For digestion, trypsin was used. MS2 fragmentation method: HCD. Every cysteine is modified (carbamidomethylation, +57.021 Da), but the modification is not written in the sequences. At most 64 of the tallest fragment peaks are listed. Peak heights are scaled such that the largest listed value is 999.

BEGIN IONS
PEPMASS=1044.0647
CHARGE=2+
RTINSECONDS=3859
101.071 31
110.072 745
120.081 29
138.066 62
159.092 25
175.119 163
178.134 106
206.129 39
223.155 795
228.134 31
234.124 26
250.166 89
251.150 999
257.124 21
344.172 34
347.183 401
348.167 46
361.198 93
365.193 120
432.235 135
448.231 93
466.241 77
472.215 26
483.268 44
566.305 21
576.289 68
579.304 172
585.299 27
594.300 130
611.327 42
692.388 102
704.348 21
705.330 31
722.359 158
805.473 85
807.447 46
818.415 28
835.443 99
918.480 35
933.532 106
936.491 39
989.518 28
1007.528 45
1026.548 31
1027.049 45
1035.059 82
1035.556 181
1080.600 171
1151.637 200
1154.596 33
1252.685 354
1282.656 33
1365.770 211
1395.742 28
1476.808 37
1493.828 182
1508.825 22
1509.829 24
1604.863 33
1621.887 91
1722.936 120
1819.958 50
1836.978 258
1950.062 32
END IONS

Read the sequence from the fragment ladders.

Precursor at m/z 1044.0647 and 2+, hence neutral mass 2086.115 Da.

We read the y series from the C-terminus, starting from water plus a proton (19.018):
y1 175.119: +156.101 = R
y2 361.198: +186.079 = W
y3 432.235: +71.037 = A
y4 579.304: +147.069 = F
y5 692.388: +113.084 = L/I
y6 805.473: +113.085 = L/I
y7 933.532: +128.059 = Q
y8 1080.600: +147.068 = F
y9 1151.637: +71.037 = A
y10 1252.685: +101.048 = T
y11 1365.770: +113.085 = L/I
y12 1493.828: +128.058 = Q
y13 1621.887: +128.059 = Q
y14 1722.936: +101.049 = T
y15 1836.978: +114.042 = N
y16 1950.062: +113.084 = L/I
From the last y ion up to MH+: 137.06 = H

b ladder (N-terminus first), start = proton (1.007):
b2 251.150: +250.143 = a mass that would fit H + L/I
b3 365.193: +114.043 = N
b4 466.241: +101.048 = T
b5 594.300: +128.059 = Q
b6 722.359: +128.059 = Q
b7 835.443: +113.084 = L/I
b8 936.491: +101.048 = T
b9 1007.528: +71.037 = A
b10 1154.596: +147.068 = F
b11 1282.656: +128.060 = Q
b12 1395.742: +113.086 = L/I
b13 1508.825: +113.083 = L/I

HLNTQQLTAFQLLFAWR is the matched peptide, and its calculated mass is 2086.111 Da. The mass differences alone cannot distinguish L from I.

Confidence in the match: confident, 99%
What each peak is: {"b2": 251.150, "a2": 223.155, "immonium H": 110.072, "b3-18": 347.183, "y10": 1252.685, "y15": 1836.978, "y11": 1365.770, "y9": 1151.637, "y12": 1493.828, "prec-17(2+)": 1035.556, "y4": 579.304, "y8": 1080.600, "y1": 175.119, "b6": 722.359, "y3": 432.235, "b5": 594.300, "b3": 365.193, "y14": 1722.936, "y7": 933.532, "y5": 692.388, "b7": 835.443, "y2": 361.198, "b4-18": 448.231, "y13": 1621.887, "y6": 805.473, "prec-18(2+)": 1035.059, "b4": 466.241, "b5-18": 576.289, "y15-17": 1819.958, "b3-17": 348.167, "a7": 807.447, "b9": 1007.528, "b8": 936.491, "y12-17": 1476.808, "b8-18": 918.480, "y2-17": 344.172, "y13-17": 1604.863, "b10": 1154.596, "b11": 1282.656, "y16": 1950.062, "b6-17": 705.330, "immonium Q": 101.071, "int. LN": 228.134, "immonium F": 120.081, "b12": 1395.742, "b7-17": 818.415, "b9-18": 989.518, "int. NTQQ": 472.215, "immonium W": 159.092, "b13 isotope": 1509.829, "b13": 1508.825, "b6-18": 704.348, "a5": 566.305, "int. QQ": 257.124}